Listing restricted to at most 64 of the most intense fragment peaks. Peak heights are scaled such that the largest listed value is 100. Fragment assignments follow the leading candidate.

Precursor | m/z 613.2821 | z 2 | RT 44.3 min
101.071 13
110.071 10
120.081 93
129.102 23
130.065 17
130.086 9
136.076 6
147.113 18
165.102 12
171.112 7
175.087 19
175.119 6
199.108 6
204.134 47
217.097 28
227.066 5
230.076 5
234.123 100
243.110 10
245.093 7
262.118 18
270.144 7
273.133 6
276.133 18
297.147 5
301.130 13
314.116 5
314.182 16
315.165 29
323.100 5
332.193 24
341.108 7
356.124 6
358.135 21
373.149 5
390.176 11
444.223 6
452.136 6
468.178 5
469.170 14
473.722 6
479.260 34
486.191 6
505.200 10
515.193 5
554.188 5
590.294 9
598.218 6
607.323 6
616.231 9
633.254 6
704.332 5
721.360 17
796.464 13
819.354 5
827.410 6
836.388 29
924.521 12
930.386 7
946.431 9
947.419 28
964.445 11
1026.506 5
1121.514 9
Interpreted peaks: y1 147.113; y2 204.134; y3 332.193; y4 479.260; y5 607.323; y6 721.360; y7 836.388; y8 964.445; b2 262.118; b3 390.176; b4 505.200; y1-H2O 129.102; y1-NH3 130.086; y3-H2O 314.182; y3-NH3 315.165; y5-NH3 590.294; y6-NH3 704.332; y7-NH3 819.354; y8-H2O 946.431; y8-NH3 947.419; y8-H2O²⁺ 473.722; b2-NH3 245.093; b3-NH3 373.149; a2 234.123; internal DN 230.076; internal NQ 243.110; internal FQ 276.133; internal QDN 358.135; internal QDNQ 486.191; imm(Q) 101.071; imm(F) 120.081
Candidate sequences:
1. NFQDNQFQGK | 99%
PTMs: none | Chemical formula: C53H76N16O18 | Theoretical neutral mass: 1224.5523 Da | Precursor error: -2.2 ppm | Bonds covered: 8 of 9 | Protein: Neutrophil gelatinase-associated lipocalin (LCN2, P80188) | Residues: 41-50 | Species: Homo sapiens | Precursor neutral mass: 1224.550 Da | Order not shown by the fragments: N1-F2

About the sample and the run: The sample was sourced from Homo sapiens. Fragmented using HCD.